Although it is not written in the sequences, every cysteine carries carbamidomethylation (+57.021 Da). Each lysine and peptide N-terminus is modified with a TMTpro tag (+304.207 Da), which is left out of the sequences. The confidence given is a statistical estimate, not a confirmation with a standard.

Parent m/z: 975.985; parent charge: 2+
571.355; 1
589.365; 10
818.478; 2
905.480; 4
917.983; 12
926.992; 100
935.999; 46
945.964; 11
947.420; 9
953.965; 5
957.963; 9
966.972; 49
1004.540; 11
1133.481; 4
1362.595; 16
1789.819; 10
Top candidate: GGVGSRADY[Phospho]DTLSLR
Chance of being right: 0.60
Observed mass: 1949.955 Da
Marked peaks:
571.355  y5-H2O
589.365  y5
818.478  b6
926.992  precursor-H3PO4 2+
947.420  y7
966.972  precursor-H2O 2+
1004.540  b8
1133.481  y9
1362.595  b10

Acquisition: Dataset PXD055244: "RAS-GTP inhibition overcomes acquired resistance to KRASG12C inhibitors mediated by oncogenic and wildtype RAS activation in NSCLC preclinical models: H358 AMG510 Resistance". organism=Homo sapiens. Sample details: strain: NCI-H358; material: cells; mixed: parental and AMG510-resistant cells, untreated or AMG510-treated, 3 replicates each. Proteins were digested with trypsin. Instrument used: Q Exactive.